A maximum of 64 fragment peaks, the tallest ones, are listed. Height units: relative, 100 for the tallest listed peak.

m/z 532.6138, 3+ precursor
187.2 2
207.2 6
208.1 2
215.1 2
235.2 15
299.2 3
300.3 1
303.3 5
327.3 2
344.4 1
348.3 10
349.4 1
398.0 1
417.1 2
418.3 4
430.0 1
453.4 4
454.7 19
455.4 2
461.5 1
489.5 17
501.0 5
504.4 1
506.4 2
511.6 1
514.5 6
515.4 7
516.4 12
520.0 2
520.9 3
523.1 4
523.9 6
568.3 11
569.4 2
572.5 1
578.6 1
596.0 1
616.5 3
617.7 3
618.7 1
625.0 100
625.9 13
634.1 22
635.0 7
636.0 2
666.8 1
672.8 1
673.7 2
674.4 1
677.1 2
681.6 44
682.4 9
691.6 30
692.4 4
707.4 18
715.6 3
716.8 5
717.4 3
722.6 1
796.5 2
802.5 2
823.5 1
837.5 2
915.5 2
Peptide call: YALPIKDNIDFMR
Conf.: high, 99%
Other possibilities: nothing close
Calculated monoisotopic mass: 1594.8177 Da | Mass error: +1.1 ppm | Matched intensity: 47% | Observed mass: 1594.820 Da | Order not fixed by the main ion series: Y1-A2, P4-I5, K6-I9, F11-R13
Explained peaks:
* 453.4 = y(3)
* 568.3 = y(4)
* 520.0 = y(8)^2
* 625.0 = y(10)^2
* 454.7 = y(11)^3
* 235.2 = b(2)
* 348.3 = b(3)
* 207.2 = a(2)
* 681.6 = y(11)^2 or y(5)
* 569.4 = y(4) 13C

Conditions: The study's record names Bathymodiolus thermophilus and Bathymodiolus azoricus. Recorded for this sample: material: gill tissue. The digest was prepared with trypsin. Fragment tolerance: 0.5 m/z.